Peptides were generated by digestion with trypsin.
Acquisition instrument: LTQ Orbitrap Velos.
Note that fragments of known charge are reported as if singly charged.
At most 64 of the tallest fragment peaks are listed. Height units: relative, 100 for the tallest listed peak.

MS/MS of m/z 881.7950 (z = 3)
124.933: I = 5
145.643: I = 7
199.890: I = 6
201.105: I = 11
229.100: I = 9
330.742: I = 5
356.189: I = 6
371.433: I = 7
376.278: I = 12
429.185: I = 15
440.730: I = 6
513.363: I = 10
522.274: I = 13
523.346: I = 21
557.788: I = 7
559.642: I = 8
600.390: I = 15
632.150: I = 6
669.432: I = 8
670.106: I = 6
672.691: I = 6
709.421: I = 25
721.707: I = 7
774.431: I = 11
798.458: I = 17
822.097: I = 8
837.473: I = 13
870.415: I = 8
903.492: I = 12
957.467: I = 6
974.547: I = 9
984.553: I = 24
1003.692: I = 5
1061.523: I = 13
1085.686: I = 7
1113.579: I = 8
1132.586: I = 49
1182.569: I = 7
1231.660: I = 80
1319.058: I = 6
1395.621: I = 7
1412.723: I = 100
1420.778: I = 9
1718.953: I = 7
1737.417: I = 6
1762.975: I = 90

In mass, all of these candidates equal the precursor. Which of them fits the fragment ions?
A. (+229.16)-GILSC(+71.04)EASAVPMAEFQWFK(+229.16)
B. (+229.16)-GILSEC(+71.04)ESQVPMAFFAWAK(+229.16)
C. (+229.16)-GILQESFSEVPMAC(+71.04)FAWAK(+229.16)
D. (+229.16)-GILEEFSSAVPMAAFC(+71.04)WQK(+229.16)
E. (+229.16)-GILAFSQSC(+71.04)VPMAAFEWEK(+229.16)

Which one? A, (+229.16)-GILSC(+71.04)EASAVPMAEFQWFK(+229.16). In terms of matched b and y ions, the counts are 13 for A, 4 for B, 2 for C, 2 for D and 2 for E.

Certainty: confident, 99%
Annotated peaks:
376.28,y1
523.35,y2
709.42,y3
837.47,y4
984.55,y5
1113.58,y6
1412.72,y9
513.36,b3
600.39,b4
774.43,b5
903.49,b6
1132.59,b9
1231.66,b10
201.11,int. PM-CO
229.10,int. PM